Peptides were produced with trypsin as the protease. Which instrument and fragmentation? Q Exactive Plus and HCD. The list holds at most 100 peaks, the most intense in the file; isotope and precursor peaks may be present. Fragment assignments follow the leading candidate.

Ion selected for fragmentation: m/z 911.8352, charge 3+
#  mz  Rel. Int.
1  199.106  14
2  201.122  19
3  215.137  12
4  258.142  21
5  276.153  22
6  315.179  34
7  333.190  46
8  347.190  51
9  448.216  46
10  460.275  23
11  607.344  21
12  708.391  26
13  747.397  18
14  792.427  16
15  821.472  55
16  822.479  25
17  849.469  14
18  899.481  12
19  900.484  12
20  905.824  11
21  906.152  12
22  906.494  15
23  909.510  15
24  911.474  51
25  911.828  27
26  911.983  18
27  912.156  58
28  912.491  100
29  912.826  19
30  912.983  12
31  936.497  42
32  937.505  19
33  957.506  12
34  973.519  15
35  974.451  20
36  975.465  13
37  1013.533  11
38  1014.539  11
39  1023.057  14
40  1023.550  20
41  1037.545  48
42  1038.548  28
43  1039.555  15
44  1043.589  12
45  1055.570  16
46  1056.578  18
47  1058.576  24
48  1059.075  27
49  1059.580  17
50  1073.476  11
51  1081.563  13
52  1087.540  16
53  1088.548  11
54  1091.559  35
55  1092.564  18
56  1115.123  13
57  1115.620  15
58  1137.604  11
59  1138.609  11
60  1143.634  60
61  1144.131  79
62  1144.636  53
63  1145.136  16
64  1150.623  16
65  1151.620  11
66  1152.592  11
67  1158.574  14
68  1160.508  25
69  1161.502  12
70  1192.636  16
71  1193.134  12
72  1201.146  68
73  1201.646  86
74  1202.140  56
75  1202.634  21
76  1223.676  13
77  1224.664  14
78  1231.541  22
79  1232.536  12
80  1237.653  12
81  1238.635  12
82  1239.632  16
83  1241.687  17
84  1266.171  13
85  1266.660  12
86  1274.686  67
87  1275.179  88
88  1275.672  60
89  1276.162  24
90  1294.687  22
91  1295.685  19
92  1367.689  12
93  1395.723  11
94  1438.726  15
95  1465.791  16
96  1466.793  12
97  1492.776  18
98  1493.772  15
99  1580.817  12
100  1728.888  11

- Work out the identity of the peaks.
  276.153 [y2 +EK], 347.190 [y3 +A], 460.275 [y4 +I], 607.344 [y5 +F], 708.391 [y6 +T], 821.472 [y7 +L], 936.497 [y8 +D], 1037.545 [y9 +T], 1150.623 [y10 +L], 1237.653 [y11 +S], 1294.687 [y12 +G], 1395.723 [y13 +T], 1492.776 [y14 +P], 973.519 [y18(2+)], 1023.057 [y19(2+) +V], 1058.576 [y20(2+) +A], 1115.123 [y21(2+) +L], 1143.634 [y22(2+) +G], 1201.146 [y23(2+) +D], 1274.686 [y24(2+) +F], 333.190 [b3 +GKF], 448.216 [b4 +D], 1043.589 [b10], 1241.687 [b12 +PT], 792.427 [b16(2+)], 899.481 [b18(2+) +LT], 1013.533 [b20(2+) +DL], 1137.604 [b22(2+) +TF], 258.142 [y2-H2O], 1192.636 [y23-NH3(2+)], 315.179 [b3-H2O], 1223.676 [b12-H2O], 1224.664 [b12-NH3], 1055.570 [b21-NH3(2+)], 905.824 [parent-H2O(3+)], 911.828 [parent(3+)], 199.106 [internal PT], 201.122 [internal SL], 215.137 [internal LT], 822.479 [y7 iso1], 906.152 [parent-H2O(3+) iso1], 906.494 [parent-H2O(3+) iso2], 912.156 [parent(3+) iso1], 912.491 [parent(3+) iso2], 912.826 [parent(3+) iso3], 937.505 [y8 iso1], 1023.550 [y19(2+) iso1], 1038.548 [y9 iso1], 1039.555 [y9 iso2], 1059.075 [y20(2+) iso1], 1059.580 [y20(2+) iso2], 1115.620 [y21(2+) iso1], 1144.131 [y22(2+) iso1], 1144.636 [y22(2+) iso2], 1145.136 [y22(2+) iso3], 1151.620 [y10 iso1], 1193.134 [y23-NH3(2+) iso1], 1201.646 [y23(2+) iso1], 1202.140 [y23(2+) iso2], 1202.634 [y23(2+) iso3], 1275.179 [y24(2+) iso1], 1275.672 [y24(2+) iso2], 1295.685 [y12 iso1], 1493.772 [y14 iso1]

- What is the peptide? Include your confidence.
  GKFDGLAVRVPTPTGSLTDLTFIAEK, 99%

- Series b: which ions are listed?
  b3, b4, b10, b12, b16, b18, b20 and b22.

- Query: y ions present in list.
  y2, y3, y4, y5, y6, y7, y8, y9, y10, y11, y12, y13, y14, y18, y19, y20, y21, y22, y23 and y24.

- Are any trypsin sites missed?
  2: after K2 and R9.